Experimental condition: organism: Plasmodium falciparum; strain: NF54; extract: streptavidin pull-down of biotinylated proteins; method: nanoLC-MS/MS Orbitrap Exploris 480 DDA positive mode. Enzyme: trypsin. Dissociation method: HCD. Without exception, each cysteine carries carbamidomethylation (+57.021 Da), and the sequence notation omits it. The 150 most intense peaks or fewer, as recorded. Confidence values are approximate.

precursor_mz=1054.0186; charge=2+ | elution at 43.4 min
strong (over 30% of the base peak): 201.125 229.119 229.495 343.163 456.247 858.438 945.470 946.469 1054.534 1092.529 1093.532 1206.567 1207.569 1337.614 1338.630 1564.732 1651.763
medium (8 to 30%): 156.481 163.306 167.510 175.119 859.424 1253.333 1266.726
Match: DINLSNIMNFSPLTNEER
Conf.: confident, 99%
Monoisotopic mass: 2106.0052 Da
Matched intensity: 74%
Bonds covered: 10 of 17
Neutral mass: 2106.023 Da
Assignments: 175.12 y1, 858.44 y7, 945.47 y8, 1092.53 y9, 1206.57 y10, 1337.61 y11, 1564.73 y13, 1651.76 y14, 229.12 b2, 343.16 b3, 456.25 b4, 201.13 a2, 946.47 y8 isotope, 1093.53 y9 isotope, 1207.57 y10 isotope